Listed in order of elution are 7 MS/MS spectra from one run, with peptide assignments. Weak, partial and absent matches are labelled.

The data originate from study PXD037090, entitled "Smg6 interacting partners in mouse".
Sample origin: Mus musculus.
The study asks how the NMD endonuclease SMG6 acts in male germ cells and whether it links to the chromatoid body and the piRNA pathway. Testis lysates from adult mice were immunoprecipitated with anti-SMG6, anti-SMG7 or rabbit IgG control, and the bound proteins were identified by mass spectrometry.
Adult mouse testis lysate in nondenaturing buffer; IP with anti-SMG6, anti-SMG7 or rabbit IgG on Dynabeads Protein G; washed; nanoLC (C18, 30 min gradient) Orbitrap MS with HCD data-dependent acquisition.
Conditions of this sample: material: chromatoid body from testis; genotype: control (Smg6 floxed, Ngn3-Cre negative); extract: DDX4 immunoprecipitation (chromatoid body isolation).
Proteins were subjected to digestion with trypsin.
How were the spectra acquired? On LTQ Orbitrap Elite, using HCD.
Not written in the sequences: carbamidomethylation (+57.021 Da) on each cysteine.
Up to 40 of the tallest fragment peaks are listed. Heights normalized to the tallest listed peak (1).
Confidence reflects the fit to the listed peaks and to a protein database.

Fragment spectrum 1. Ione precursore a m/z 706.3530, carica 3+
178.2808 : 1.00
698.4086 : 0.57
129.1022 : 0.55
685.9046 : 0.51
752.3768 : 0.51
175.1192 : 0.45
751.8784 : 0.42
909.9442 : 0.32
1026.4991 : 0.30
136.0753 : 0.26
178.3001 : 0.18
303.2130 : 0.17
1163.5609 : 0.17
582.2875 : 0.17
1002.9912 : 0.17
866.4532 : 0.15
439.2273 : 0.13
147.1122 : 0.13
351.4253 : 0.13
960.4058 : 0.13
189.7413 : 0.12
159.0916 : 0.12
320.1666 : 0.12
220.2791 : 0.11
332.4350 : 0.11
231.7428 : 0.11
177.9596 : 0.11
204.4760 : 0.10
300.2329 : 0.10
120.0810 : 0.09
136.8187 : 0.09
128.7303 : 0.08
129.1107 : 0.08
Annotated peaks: 136.0753: Y immonium; 175.1192: y1; 303.2130: y2; 582.2875: y9^2+; 751.8784: y12^2+; 752.3768: y12^2+ M+1; 909.9442: y16^2+; 1026.4991: y8; 1163.5609: y9
Rank 1: LGQSGTAPLEHCTAVYEKR
Certainty: 90%
Modifications: only the fixed ones | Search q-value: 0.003 | Observed mass: 2116.037 Da

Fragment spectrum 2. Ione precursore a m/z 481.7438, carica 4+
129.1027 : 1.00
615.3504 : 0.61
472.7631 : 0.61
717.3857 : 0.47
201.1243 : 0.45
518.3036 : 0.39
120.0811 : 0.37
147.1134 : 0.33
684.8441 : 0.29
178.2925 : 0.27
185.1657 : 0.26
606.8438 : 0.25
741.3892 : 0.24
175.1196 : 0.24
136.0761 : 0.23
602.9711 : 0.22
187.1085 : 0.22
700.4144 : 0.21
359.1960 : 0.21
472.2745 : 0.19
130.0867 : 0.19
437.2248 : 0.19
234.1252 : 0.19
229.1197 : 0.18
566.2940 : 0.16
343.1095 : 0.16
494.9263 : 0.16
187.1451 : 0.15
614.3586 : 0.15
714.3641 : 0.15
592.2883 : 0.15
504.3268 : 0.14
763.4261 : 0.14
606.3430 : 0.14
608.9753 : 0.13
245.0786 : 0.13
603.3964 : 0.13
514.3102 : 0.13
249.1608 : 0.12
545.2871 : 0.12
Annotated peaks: 129.1027: y1-H2O; 130.0867: y1-NH3; 147.1134: y1; 201.1243: a2; 229.1197: b2; 592.2883: y10^2+; 608.9753: y16^3+; 684.8441: y12^2+; 741.3892: y13^2+
Rank 1: VEDVLGKGWENHVEGQK
Certainty: 90%
Modifications: none | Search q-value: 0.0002 | Observed mass: 1922.946 Da

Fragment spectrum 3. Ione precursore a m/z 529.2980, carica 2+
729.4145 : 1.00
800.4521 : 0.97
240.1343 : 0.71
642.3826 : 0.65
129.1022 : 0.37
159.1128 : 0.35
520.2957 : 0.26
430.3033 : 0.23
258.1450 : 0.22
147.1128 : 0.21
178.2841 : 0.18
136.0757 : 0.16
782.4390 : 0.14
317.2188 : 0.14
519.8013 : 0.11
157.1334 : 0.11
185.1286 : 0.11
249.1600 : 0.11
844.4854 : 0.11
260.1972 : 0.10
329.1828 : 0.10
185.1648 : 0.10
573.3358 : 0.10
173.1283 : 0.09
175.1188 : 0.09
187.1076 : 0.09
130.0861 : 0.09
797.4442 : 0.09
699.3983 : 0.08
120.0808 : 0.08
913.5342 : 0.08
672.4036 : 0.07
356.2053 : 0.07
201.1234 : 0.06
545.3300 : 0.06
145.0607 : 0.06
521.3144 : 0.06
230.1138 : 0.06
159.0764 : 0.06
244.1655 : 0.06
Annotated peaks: 129.1022: y1-H2O; 130.0861: y1-NH3; 145.0607: b2; 147.1128: y1; 157.1334: int. LA-CO; 159.0764: int. AS; 173.1283: int. SL-CO; 185.1286: int. LA; 201.1234: int. SL; 240.1343: b3-H2O; 258.1450: b3; 260.1972: y2; 317.2188: y3; 329.1828: b4; 356.2053: y7-H2O^2+; 430.3033: y4; 520.2957: prec-H2O^2+; 545.3300: y5; 642.3826: y6; 729.4145: y7; 782.4390: y8-H2O; 800.4521: y8; 913.5342: y9
Rank 1: GSLASPDLGLK
Certainty: 99%
Modifications: none | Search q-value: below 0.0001 | Observed mass: 1056.581 Da

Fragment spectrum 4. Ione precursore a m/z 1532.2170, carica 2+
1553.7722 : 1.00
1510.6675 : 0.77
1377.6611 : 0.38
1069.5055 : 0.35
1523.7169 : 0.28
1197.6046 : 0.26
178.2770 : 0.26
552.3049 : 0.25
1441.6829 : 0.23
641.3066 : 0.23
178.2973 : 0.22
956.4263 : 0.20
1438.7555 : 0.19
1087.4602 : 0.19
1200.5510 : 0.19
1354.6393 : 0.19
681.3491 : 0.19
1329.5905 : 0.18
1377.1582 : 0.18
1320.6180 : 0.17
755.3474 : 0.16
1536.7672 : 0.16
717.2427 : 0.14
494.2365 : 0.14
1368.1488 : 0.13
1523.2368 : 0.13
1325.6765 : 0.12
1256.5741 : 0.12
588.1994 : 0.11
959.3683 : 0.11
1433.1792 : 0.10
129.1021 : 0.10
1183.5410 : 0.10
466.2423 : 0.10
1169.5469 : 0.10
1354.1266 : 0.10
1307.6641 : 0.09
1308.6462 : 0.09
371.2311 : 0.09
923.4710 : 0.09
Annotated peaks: 371.2311: int. IEK; 466.2423: a4; 494.2365: b4; 552.3049: y4; 588.1994: int. PEDMD; 641.3066: b5; 681.3491: y5; 717.2427: int. PEDMDE; 755.3474: b6; 923.4710: y7; 956.4263: b8; 1069.5055: b9; 1169.5469: y9; 1183.5410: b20-NH3^2+; 1197.6046: b10; 1256.5741: b21^2+; 1307.6641: b11-H2O; 1308.6462: b11-NH3; 1320.6180: b22^2+; 1325.6765: b11; 1354.1266: y22^2+; 1354.6393: y22^2+ M+1; 1368.1488: b23-H2O^2+; 1377.1582: b23^2+; 1377.6611: b23^2+ M+1; 1433.1792: b24-NH3^2+; 1438.7555: b12; 1441.6829: b24^2+; 1510.6675: y12; 1523.7169: prec-NH3^2+; 1536.7672: b13-NH3; 1553.7722: b13
Rank 1: IQDHFNSNIKQLDPEDMDEIEKIEY
Certainty: 99%
Modifications: none | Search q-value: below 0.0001 | Observed mass: 3062.419 Da

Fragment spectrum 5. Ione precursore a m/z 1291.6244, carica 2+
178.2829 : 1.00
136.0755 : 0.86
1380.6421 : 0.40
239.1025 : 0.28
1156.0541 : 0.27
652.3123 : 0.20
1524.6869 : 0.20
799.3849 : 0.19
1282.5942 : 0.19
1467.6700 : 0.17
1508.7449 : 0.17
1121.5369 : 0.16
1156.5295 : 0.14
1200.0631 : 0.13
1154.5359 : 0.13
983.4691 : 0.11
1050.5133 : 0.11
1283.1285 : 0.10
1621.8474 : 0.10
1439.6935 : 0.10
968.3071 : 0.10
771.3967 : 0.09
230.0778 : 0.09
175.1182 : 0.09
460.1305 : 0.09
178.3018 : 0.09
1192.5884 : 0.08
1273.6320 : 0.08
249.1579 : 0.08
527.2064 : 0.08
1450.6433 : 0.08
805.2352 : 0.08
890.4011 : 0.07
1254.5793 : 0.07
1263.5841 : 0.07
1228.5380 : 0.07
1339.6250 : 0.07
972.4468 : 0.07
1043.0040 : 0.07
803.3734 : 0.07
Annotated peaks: 136.0755: Y immonium; 175.1182: y1; 527.2064: int. PEGQD; 1043.0040: y19^2+; 1050.5133: y9; 1121.5369: y10; 1156.0541: y21^2+; 1192.5884: y11; 1283.1285: prec-NH3^2+; 1380.6421: y13; 1508.7449: y14; 1621.8474: y15
Rank 1: IASPEGQDYLKGMAAAGNYAWVNR
Certainty: 90%
Modifications: none | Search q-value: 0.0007 | Observed mass: 2581.234 Da

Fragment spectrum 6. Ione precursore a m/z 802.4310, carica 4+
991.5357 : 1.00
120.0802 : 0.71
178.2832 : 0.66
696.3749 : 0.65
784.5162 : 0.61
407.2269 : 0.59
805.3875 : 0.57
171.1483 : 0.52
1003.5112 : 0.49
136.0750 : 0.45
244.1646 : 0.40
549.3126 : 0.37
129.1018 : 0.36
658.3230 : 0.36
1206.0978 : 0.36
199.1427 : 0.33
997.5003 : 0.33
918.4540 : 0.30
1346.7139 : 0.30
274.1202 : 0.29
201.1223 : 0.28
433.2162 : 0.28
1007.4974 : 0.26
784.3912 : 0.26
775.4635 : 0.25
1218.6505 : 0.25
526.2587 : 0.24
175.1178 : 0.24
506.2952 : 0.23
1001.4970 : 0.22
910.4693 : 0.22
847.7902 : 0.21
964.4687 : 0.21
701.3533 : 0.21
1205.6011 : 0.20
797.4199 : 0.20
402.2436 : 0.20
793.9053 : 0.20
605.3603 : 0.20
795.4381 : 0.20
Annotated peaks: 120.0802: F immonium; 129.1018: y1-H2O; 136.0750: Y immonium; 201.1223: int. IS; 244.1646: y2; 274.1202: b2; 407.2269: y3; 506.2952: y4; 605.3603: y5; 658.3230: b6; 775.4635: y7; 805.3875: b7; 918.4540: b8; 991.5357: y9; 1001.4970: b9-H2O; 1205.6011: b11; 1218.6505: y11; 1346.7139: y12
Rank 1: ICLAEAFLTADTILNTLQNISEGLVVYPK
Certainty: 90%
Modifications: only the fixed ones | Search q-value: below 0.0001 | Observed mass: 3205.695 Da
Likely also present: VVFVDYGDRDVVSTKDILSVSDVFFQVR (4+, m/z 801.92): 175.1178: y1; 199.1427: b2; 402.2436: y3; 549.3126: y4; 696.3749: y5; 910.4693: y7; 997.5003: y8

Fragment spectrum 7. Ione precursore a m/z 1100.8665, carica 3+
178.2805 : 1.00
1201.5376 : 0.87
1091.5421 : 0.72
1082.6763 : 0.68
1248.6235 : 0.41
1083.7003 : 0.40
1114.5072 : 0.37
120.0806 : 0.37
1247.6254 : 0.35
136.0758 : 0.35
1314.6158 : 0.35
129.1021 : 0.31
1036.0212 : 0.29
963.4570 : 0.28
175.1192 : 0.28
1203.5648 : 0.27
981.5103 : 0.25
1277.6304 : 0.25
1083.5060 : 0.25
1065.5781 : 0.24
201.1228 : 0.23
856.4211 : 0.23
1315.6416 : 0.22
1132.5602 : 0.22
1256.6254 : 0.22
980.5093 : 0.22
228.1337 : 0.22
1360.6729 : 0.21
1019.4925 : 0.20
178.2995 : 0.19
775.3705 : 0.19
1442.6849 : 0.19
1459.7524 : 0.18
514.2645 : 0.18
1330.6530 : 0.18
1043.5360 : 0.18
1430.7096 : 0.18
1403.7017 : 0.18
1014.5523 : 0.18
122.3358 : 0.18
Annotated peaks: 120.0806: F immonium; 129.1021: y1-H2O; 136.0758: Y immonium; 201.1228: y2-NH3; 963.4570: b8; 1019.4925: y27^3+; 1114.5072: y10; 1201.5376: y11; 1248.6235: b11; 1314.6158: y12; 1442.6849: y13
Rank 1: MLYDQAQLSVVYTQAFQISGDEFYADVAK
Certainty: 60%
Next best: other (40%)
Observed mass: 3299.578 Da